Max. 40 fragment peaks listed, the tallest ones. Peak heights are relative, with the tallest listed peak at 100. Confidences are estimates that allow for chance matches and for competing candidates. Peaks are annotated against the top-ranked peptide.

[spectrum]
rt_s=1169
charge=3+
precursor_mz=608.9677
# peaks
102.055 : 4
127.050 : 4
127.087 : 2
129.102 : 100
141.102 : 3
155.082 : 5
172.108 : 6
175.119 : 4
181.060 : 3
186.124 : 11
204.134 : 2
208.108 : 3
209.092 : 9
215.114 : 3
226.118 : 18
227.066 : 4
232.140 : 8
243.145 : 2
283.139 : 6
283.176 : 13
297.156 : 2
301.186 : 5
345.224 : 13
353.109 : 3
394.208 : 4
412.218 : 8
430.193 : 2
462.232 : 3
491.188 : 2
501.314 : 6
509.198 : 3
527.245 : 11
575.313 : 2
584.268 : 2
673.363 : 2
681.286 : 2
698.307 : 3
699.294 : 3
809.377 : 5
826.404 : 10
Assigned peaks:
204.13: y2 +GK
301.19: y3 +P
226.12: b2 +QP
283.14: b3 +G
129.10: y1-H2O
186.12: y2-H2O
283.18: y3-H2O
412.22: y4-H2O
584.27: y6-NH3
208.11: b2-H2O
209.09: b2-NH3
102.06: immonium E
Peptide matches:
#1 QPGVMGFPGPKGANGEPGK 0.60
#2 something unlisted 0.40
Neutral mass: 1823.881 Da

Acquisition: The material is from Mus musculus. Cleaved with trypsin. MS instrument: Q Exactive HF | fragmentation: HCD.